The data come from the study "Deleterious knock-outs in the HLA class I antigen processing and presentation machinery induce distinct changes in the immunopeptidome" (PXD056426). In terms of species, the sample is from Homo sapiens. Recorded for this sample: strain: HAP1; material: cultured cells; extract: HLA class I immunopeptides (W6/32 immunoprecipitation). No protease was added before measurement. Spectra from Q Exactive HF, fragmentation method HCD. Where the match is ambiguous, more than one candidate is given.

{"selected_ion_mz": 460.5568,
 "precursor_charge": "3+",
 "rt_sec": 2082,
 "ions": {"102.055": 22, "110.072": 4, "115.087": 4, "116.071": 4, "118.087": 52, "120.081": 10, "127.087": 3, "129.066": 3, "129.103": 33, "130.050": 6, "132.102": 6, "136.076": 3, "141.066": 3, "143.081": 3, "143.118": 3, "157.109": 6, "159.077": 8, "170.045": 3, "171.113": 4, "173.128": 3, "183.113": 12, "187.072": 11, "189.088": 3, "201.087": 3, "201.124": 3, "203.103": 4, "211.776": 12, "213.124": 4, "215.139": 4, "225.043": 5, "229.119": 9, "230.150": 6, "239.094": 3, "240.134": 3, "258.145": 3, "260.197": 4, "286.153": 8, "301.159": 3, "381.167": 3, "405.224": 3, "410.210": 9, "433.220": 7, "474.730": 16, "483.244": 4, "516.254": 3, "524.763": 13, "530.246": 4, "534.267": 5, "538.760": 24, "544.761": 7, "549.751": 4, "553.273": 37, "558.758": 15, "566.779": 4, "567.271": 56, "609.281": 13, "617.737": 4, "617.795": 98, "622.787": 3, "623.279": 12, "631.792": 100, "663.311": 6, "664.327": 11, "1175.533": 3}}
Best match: REFTEREQGEV - 0.99
Elemental formula: C57H90N18O22
Precursor mass error: +0.6 ppm
Matched intensity: 52%
Backbone bonds with an ion: 9 of 10
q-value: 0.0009
From protein: Ubiquitin carboxyl-terminal hydrolase isozyme L1 (UCHL1, P09936)
Taxon: Homo sapiens
Precursor neutral mass: 1378.649 Da
Residues whose order the peaks leave open: R1-E2
Peak labels: 118.09 (y(1)), 286.15 (b(2)), 433.22 (b(3)), 534.27 (b(4)), 663.31 (b(5)), 410.21 (b(6)^2), 474.73 (b(7)^2), 538.76 (b(8)^2), 567.27 (b(9)^2), 631.79 (b(10)^2), 229.12 (y(2)-H2O), 516.25 (b(4)-H2O), 530.25 (b(8)-NH3^2), 558.76 (b(9)-NH3^2), 622.79 (b(10)-H2O^2), 623.28 (b(10)-NH3^2), 405.22 (a(3)), 159.08 (int GE-CO), 187.07 (int GE), 102.06 (Imm-E), 120.08 (Imm-F)